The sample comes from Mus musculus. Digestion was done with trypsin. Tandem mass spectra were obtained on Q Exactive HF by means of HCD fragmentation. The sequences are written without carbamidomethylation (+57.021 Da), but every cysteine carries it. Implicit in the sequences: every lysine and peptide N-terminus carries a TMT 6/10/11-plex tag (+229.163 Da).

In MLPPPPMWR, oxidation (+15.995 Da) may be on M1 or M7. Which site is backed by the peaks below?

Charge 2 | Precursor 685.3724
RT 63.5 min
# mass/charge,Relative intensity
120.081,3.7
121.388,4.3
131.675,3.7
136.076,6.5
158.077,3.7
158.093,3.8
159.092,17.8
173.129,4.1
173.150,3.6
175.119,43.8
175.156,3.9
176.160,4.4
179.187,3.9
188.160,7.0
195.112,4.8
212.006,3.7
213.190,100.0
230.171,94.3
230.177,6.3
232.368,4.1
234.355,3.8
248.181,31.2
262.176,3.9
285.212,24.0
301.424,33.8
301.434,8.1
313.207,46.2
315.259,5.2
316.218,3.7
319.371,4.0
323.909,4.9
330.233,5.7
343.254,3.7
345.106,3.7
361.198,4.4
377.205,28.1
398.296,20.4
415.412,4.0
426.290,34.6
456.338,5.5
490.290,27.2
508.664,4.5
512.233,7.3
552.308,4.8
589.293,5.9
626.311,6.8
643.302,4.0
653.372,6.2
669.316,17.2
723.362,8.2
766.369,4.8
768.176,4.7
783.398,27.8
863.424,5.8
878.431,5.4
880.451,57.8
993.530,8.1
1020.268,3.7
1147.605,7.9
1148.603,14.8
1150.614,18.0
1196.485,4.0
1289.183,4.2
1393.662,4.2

Judged by b1 at 377.205, y6 at 783.398 and y7 at 880.451, the fit is to M1 and not to M7. M1 carries the modification: M[Oxidation]LPPPPMWR.

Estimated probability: 99%
Identified fragments: 175.119 = y1; 361.198 = y2; 589.293 = y4; 783.398 = y6; 880.451 = y7; 993.530 = y8; 377.205 = b1; 490.290 = b2; 158.093 = y1-NH3; 669.316 = y5-NH3; 766.369 = y6-NH3; 863.424 = y7-NH3; 426.290 = b2-CH4SO; 653.372 = prec-CH4SO++; 512.233 = int. PPMW; 159.092 = imm W; 230.171 = tag ion